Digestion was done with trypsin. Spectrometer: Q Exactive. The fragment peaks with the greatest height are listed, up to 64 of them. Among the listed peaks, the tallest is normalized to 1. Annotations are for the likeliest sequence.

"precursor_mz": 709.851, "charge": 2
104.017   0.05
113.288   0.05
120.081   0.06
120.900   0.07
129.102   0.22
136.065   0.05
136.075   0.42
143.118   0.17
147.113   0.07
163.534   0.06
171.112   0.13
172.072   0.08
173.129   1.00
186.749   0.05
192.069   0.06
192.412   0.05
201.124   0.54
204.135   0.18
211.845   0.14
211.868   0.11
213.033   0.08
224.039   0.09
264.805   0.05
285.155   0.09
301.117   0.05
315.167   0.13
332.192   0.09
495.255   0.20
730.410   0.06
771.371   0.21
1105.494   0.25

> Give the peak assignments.
147.113  y(1) +K
204.135  y(2) +G
332.192  y(3) +Q
495.255  y(4) +Y
771.371  y(6) +FE
1105.494  y(9) +GNY
201.124  b(2) +SL
129.102  y(1)-H2O
315.167  y(3)-NH3
173.129  a(2)
143.118  IG-CO internal
171.112  IG internal
172.072  GN internal
285.155  IGN internal
120.081  F immonium
136.075  Y immonium

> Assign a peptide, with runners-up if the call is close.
{"SLIGNYFEYQGK": 0.99}

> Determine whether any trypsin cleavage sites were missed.
It has none.

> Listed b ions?
b2.

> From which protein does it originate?
tRNA hydroxylation protein P2 (trhP2, O32035), residues 175 to 186.